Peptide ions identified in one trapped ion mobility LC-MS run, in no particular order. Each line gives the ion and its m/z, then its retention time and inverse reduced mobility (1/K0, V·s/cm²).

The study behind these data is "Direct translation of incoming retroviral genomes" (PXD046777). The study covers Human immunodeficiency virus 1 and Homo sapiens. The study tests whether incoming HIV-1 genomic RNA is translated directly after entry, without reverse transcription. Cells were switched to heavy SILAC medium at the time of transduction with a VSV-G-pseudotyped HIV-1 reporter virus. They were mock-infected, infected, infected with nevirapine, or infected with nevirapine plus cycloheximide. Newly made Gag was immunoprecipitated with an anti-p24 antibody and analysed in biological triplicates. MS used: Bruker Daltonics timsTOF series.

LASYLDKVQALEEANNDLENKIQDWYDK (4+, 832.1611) RT 34.2 min; 1/K0 = 0.945
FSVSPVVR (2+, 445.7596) RT 16.2 min; 1/K0 = 0.781
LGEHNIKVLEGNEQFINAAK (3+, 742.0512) RT 25.5 min; 1/K0 = 0.934
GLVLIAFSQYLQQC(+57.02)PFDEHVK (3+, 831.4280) RT 37.7 min; 1/K0 = 1.046